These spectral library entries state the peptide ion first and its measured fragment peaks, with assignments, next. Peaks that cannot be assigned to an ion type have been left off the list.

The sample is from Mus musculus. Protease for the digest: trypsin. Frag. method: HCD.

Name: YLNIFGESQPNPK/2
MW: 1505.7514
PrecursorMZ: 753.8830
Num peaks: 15
136.076 85 imm(Y)
200.139 45 LN-28 internal
228.134 46 LN internal
244.166 47 y2
249.160 86 a2
277.154 49 b2
391.197 100 b3
438.233 14 y4-17
455.262 98 y4
670.353 12 y6
799.393 14 y7
856.415 92 y8
1003.484 100 y9
1116.573 16 y10
1230.612 14 y11
Chance of being right: 0.99

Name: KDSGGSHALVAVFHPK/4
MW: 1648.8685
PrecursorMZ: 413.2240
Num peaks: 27
110.072 100 imm(H)
120.081 55 imm(F)
129.102 39 y1-18
130.087 7 y1-17
143.118 5 VA-28 internal
147.113 19 y1
171.113 5 VA internal
226.156 6 y2-18
235.119 8 HP internal
244.166 60 y2
257.140 14 FH-28 internal
285.135 41 FH internal
335.151 35 b7^2
362.157 18 b8-17^2
370.670 56 b8^2
381.225 16 y3
384.203 16 VFH internal
418.698 9 b9-17^2
427.212 38 b9^2
476.747 6 b10^2
512.266 8 b11^2
528.294 26 y4
532.239 7 b6
627.364 7 y5
669.296 6 b7
698.398 24 y6
740.334 16 b8
Chance of being right: 0.99

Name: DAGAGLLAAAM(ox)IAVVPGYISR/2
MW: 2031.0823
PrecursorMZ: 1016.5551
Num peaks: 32
129.066 4 AG internal
136.076 4 imm(Y)
175.119 11 y1
216.098 15 a3
244.093 4 b3
299.171 4 GAGL internal
372.152 11 b5
457.239 19 a6
467.224 11 b6-18
485.238 18 b6
570.327 4 a7
580.311 10 b7-18
598.318 5 b7
669.358 12 b8
675.351 5 y6-17
692.373 100 y6
722.382 5 b9-18
740.397 13 b9
791.441 33 y7
811.433 10 b10
890.512 21 y8
961.548 39 y9
1074.636 24 y10
1157.666 16 y11-64
1221.666 12 y11
1228.711 28 y12-64
1292.712 20 y12
1299.746 28 y13-64
1363.739 18 y13
1370.778 32 y14-64
1434.776 25 y14
1483.867 14 y15-64
Chance of being right: 0.90

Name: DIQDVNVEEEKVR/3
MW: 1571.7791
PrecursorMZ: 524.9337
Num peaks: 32
101.071 8 imm(Q)
102.055 3 imm(E)
175.119 12 y1
186.124 7 VN-28 internal
187.108 9 DV-28 internal
201.123 100 a2
214.119 10 VN internal
215.102 4 DV internal
216.097 2 QD-28 internal
229.118 8 b2
244.093 14 QD internal
274.187 5 y2
329.146 5 DVN internal
343.161 7 QDV internal
386.203 4 y6-18^2
402.283 6 y3
444.743 4 y7^2
493.252 3 y8-17^2
501.763 3 y8^2
531.325 6 y4
551.299 4 y9^2
608.812 3 y10^2
642.358 3 y5-18
660.368 16 y5
663.836 9 y11-18^2
664.332 11 y11-17^2
771.401 6 y6-18
789.410 39 y6
888.478 19 y7
985.495 6 y8-17
1002.522 19 y8
1101.591 7 y9
Chance of being right: 0.99

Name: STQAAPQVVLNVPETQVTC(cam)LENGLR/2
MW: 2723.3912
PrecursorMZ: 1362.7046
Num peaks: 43
175.119 2 y1
200.103 2 QA internal
226.119 16 PQ internal
228.134 2 QV internal
230.113 1 TQ internal
297.155 2 APQ internal
299.136 4 b3-18
317.146 5 b3
325.187 23 PQV internal
345.225 2 y3
388.183 12 b4
414.200 2 LENG internal
424.255 19 PQVV internal
426.270 2 VVLN internal
441.210 7 b5-18
459.221 8 b5
459.267 7 y4
537.339 9 PQVVL internal
588.310 4 y5
651.382 11 PQVVLN internal
701.392 1 y6
765.389 1 b8-18
783.400 6 b8
861.424 4 y7
882.467 6 b9
962.472 8 y8
995.556 1 b10
1061.542 4 y9
1109.590 1 b11
1133.593 2 y20^2
1189.602 2 y10
1191.642 2 b12-17
1208.662 7 b12
1290.644 6 y11
1419.685 2 y12
1499.722 4 y13-17
1516.743 100 y13
1615.810 15 y14
1729.851 19 y15
1842.939 20 y16
1942.009 12 y17
2041.078 2 y18
2266.197 9 y20
Chance of being right: 0.99